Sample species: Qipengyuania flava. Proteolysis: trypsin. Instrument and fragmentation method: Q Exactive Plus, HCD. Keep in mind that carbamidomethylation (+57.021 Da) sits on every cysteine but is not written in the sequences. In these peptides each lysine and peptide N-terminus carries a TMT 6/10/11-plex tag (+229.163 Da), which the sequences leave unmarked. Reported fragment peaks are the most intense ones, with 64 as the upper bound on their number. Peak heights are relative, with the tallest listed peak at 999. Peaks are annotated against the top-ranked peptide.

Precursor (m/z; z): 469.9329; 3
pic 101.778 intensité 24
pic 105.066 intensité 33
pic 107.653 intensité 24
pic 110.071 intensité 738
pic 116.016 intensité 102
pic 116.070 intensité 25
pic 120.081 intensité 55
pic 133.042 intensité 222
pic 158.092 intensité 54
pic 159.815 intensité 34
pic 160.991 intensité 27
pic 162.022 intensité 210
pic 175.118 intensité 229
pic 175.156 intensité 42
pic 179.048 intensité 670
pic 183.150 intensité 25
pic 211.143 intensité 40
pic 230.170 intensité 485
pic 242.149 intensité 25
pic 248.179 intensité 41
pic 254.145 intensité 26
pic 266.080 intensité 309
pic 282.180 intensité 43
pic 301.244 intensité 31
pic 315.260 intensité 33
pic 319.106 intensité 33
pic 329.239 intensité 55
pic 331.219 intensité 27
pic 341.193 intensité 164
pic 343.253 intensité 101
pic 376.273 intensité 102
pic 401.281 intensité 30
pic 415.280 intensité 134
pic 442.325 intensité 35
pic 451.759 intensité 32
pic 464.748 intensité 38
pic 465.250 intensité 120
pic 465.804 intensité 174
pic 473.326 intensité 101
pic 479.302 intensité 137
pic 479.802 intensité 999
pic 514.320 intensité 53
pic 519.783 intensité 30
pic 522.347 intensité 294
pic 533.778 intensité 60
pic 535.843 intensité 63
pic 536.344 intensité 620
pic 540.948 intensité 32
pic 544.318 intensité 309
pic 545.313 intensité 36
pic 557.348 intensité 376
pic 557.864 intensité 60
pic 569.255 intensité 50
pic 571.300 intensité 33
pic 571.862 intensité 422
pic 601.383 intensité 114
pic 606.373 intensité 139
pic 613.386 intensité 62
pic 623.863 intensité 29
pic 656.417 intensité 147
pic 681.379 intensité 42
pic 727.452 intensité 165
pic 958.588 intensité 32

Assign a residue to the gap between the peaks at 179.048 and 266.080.
gap=87.032; residue=serine (S); residue mass=87.032

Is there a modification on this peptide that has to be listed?
No, nothing to report.

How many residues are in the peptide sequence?
8 residues in total.

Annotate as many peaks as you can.
179.048: y1
266.080: y2
343.253: b1
415.280: b3++
958.588: b4
479.802: b4++
536.344: b5++
571.862: b6++
319.106: y3-H2O
606.373: b7-H2O++
315.260: a1
133.042: Imm-C(cam)
230.170: whole tag

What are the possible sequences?
IKEELASC
P(correct): 98%

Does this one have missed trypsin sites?
1 skipped, after K2.

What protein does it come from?
DUF465 domain-containing protein (D0Y83_06355, A0A222EW76), residues 44 to 51.

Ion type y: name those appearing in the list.
y1 and y2.

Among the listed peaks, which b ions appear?
b1, b3, b4, b5 and b6.